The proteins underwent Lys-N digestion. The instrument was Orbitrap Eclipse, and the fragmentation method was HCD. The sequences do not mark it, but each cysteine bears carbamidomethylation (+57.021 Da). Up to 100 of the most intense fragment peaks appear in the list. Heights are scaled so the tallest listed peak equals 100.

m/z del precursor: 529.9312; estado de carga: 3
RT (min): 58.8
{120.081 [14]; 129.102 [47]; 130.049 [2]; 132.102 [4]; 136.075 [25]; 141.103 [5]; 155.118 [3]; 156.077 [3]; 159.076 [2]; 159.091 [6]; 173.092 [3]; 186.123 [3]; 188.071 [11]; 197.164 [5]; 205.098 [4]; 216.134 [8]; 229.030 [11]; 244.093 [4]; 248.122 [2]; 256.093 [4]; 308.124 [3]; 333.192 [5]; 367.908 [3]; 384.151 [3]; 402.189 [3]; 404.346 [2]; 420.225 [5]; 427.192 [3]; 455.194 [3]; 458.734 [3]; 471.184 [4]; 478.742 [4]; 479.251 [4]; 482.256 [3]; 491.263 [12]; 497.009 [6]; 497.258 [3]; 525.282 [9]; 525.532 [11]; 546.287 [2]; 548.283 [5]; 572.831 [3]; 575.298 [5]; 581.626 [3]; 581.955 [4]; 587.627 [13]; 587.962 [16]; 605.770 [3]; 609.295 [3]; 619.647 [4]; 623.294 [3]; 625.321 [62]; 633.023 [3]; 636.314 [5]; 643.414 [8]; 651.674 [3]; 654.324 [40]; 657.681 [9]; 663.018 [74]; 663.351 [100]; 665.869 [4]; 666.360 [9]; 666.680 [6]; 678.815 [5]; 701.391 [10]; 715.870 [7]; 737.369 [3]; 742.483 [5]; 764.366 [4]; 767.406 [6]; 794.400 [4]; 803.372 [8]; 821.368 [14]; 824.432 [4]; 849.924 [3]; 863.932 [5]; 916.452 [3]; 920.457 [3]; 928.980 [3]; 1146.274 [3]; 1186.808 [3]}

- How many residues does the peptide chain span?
  A total of 14 residues.

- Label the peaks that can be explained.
  Imm-F 120.081; Imm-Y 136.075; Imm-W 159.091; y(1)+ 205.098; int(SGY) 308.124; y(2)+ 333.192; y(7)-H2O++ 402.189; y(3)+ 420.225; int(FSGY) 455.194; y(8)-H2O++ 458.734; b(5)+ 491.263; y(4)+ 548.283; b(6)-H2O+ 636.314; b(6)+ 654.324; y(6)+ 764.366; b(7)+ 767.406; prec++ 794.400; y(7)-H2O+ 803.372; b(8)+ 824.432; y(8)-H2O+ 916.452

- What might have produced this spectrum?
  KAFSGYLGTDQSKW 99%